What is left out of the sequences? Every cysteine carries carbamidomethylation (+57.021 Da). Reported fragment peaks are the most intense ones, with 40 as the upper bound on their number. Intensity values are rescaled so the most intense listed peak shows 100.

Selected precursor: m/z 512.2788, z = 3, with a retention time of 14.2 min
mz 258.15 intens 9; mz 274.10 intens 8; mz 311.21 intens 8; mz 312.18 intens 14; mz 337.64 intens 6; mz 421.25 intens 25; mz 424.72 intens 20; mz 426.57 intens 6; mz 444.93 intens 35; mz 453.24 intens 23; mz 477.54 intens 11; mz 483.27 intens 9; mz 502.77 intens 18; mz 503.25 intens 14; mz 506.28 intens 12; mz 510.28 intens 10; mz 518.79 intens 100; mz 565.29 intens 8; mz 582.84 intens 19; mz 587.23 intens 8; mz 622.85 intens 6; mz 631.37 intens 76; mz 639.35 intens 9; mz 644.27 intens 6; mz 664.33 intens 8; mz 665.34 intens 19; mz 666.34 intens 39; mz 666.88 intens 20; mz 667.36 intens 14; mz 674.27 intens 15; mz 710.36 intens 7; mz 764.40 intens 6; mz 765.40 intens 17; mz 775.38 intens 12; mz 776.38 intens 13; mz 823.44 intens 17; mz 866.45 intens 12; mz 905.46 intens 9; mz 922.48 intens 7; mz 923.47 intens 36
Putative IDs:
1) SDAPKPFLHRPNR (90%)
Modified residues: none
Elemental formula: C68H107N23O18
Calculated monoisotopic mass: 1533.8164 Da
Mass error: -1.2 ppm
Explained intensity: 45%
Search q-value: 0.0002
Order taken from the database: P6-R13
Peak labels: 274.10 is b(3) | 421.25 is y(10)+++ | 444.93 is y(11)+++ | 483.27 is y(12)+++ | 506.28 is precursor-H2O+++ | 510.28 is y(8)-NH3++ | 518.79 is y(8)++ | 582.84 is y(9)++ | 622.85 is y(10)-NH3++ | 631.37 is y(10)++ | 666.88 is y(11)++

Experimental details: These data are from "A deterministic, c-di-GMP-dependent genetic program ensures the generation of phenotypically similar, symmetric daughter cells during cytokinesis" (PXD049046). Sampled organism(s): Myxococcus xanthus. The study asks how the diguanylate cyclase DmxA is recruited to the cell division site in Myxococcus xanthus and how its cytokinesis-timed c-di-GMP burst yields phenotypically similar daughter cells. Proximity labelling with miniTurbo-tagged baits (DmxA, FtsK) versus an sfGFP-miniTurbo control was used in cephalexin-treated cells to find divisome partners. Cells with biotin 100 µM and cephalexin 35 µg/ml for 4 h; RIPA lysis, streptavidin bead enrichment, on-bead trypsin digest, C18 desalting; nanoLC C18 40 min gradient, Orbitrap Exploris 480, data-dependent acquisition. Sample conditions: material: cells; treatment: biotin 100 µM and cephalexin 35 µg/ml; time: 4 h; medium: 1% CTT liquid medium; extract: streptavidin enrichment of biotinylated proteins, on-bead tryptic digest. Digestion enzyme: trypsin. Spectra were acquired by HCD fragmentation; the instrument was Orbitrap Exploris 480.